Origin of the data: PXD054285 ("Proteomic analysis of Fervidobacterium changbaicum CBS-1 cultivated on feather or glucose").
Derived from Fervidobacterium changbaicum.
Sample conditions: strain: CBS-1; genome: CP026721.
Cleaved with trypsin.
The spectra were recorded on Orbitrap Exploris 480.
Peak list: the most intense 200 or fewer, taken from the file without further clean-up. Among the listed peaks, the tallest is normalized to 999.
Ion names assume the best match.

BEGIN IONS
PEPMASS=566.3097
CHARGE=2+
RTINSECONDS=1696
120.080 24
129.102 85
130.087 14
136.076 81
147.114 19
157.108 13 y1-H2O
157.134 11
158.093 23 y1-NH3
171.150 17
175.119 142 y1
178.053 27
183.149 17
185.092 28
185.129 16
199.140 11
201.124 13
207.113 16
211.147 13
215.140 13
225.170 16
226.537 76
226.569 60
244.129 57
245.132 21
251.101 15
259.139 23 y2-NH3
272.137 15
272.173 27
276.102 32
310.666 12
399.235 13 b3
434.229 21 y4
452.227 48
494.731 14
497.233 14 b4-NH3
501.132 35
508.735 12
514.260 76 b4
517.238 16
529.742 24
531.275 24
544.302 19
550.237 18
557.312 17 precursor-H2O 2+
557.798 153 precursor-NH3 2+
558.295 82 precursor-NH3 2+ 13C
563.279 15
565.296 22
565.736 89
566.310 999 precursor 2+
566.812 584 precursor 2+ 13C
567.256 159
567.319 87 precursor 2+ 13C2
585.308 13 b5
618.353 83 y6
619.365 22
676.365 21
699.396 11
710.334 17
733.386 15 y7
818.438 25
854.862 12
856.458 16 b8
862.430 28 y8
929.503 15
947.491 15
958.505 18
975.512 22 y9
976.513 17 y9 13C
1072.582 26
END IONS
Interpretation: RIEDALSATR
Est. probability: 99%
Mods: none | Molecular formula: C46H82N16O17 | Error: +0.4 ppm | Backbone bonds with an ion: 8 of 9 | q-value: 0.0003 | Protein: Chaperonin GroEL (groL, A0ABX5QTC8) | Organism: Fervidobacterium changbaicum | Termini: one end was not made by the enzyme